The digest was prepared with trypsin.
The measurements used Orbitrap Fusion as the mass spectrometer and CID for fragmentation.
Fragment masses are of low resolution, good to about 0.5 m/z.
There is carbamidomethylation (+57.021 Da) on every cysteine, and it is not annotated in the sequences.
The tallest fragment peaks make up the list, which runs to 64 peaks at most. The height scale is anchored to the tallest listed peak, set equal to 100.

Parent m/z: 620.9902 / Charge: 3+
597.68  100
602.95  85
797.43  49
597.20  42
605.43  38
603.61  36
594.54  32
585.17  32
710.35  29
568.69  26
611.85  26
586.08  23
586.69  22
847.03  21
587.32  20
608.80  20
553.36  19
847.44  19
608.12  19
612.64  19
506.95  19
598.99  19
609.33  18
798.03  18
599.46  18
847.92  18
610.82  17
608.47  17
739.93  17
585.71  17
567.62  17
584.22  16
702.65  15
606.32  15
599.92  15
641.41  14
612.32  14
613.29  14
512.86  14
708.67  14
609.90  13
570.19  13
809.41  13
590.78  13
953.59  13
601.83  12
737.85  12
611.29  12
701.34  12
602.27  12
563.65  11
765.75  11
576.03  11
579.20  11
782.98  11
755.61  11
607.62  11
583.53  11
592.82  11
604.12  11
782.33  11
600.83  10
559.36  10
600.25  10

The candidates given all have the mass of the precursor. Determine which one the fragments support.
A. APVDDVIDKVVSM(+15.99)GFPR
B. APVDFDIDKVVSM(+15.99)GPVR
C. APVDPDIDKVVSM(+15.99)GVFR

A, i.e. APVDDVIDKVVSM(+15.99)GFPR. Tally of matched b and y ions: 8 for A, 5 for B and 4 for C.

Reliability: almost certain, 99%
Assigned peaks: b6 597.20, y16+++ 597.68, y5-H2O 605.43, y5-H2O isotope 606.32, y6 or b7 710.35, y13++ 739.93, y14++ 797.43, y7 809.41, y15++ 847.03, b9 953.59